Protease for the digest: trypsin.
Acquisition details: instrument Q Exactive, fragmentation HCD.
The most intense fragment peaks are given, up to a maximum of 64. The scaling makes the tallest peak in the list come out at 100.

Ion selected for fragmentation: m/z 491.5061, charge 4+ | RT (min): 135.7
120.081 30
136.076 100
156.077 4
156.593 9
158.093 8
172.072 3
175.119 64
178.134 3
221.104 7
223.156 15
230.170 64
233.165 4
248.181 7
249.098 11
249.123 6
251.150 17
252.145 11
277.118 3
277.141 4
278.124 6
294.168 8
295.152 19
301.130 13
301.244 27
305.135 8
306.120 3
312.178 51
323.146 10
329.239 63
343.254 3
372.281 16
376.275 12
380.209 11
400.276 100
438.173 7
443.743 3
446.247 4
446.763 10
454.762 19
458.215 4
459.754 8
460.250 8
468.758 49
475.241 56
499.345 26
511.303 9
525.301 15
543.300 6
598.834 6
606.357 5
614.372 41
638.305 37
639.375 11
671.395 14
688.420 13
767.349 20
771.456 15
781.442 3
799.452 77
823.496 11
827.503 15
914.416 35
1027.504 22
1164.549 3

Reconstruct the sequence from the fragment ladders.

The uncharged mass of the precursor at m/z 491.5061 (4+) is 1961.995 Da.

y series read C-terminus first; origin at water plus a proton (19.018):
y1 175.119: +156.101 = R
y2 312.178: +137.059 = H
y3 475.241: +163.063 = Y
y4 638.305: +163.064 = Y
y5 767.349: +129.044 = E
y6 914.416: +147.067 = F
y7 1027.504: +113.088 = L/I
y8 1164.549: +137.045 = H
From the last y ion up to MH+: 798.45 = a gap (residues unknown)

Reading from the N-terminal end, the b series starts at a proton (1.007):
b1 329.239: +328.232 = V with the terminal +229.16
b2 400.276: +71.037 = A
b3 499.345: +99.069 = V
b4 614.372: +115.027 = D
b5 671.395: +57.023 = G
b6 799.452: +128.057 = Q

The matched peptide reads [+229.1629]-VAVDGQHLFEYYHR and has a calculated mass of 1961.995 Da. Caveat: nothing in these steps tells L from I.

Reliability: secure, 99%
Peak assignments: 175.119 (y1+ +R); 312.178 (y2+ +H); 156.593 (y2++); 475.241 (y3+ +Y); 638.305 (y4+ +Y); 767.349 (y5+ +E); 914.416 (y6+ +F); 1027.504 (y7+ +L); 1164.549 (y8+ +H); 329.239 (b1+ +[+229.1629]-V); 400.276 (b2+ +A); 499.345 (b3+ +V); 614.372 (b4+ +D); 671.395 (b5+ +G); 799.452 (b6+ +Q); 468.758 (b7++ +H); 525.301 (b8++ +L); 598.834 (b9++ +F); 158.093 (y1-NH3+); 294.168 (y2-H2O+); 295.152 (y2-NH3+); 458.215 (y3-NH3+); 781.442 (b6-H2O+); 459.754 (b7-H2O++); 460.250 (b7-NH3++); 301.244 (a1+); 372.281 (a2+); 771.456 (a6+); 223.156 (internal-HL-CO); 249.123 (internal-FE-CO); 251.150 (internal-HL); 277.118 (internal-FE); 301.130 (internal-YH); 323.146 (internal-GQH); 438.173 (internal-DGQH); 120.081 (imm. F); 136.076 (imm. Y); 230.170 (whole tag)